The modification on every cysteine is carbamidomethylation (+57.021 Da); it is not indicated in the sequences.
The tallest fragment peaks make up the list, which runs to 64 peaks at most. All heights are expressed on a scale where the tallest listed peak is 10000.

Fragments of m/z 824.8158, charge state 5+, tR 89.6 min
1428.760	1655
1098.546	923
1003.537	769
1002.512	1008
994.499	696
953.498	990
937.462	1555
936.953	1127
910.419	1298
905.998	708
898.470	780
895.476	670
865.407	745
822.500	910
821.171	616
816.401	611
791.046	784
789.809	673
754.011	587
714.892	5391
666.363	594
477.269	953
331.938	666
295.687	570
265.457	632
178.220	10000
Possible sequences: {"TGTQM(ox)PIYVTGITNHQNPFSFGNAVPGLTFHWSVTKR": "60%"}
Annotated peaks: y5^2+ 295.687, int(IYVT) 477.269, y11^2+ 666.363, y12^2+ 714.892, y7-18 895.476, b17^2+ 936.953, b17^2+ isotope 937.462, y18^2+ 1002.512, y12 1428.760

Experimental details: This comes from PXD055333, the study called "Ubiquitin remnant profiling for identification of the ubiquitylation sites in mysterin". Organism(s): Homo sapiens. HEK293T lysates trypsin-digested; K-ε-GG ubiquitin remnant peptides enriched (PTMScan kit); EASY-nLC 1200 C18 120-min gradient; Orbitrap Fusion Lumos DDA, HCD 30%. Sample details: strain: HEK293T; material: cells; genotype: mysterin RING finger and RZ finger mutant (H4014N/H4509A) overexpression; extract: K-ε-GG ubiquitin remnant peptide enrichment. Proteolysis: trypsin. Peptides were fragmented with HCD and the spectra were recorded on Orbitrap Fusion Lumos.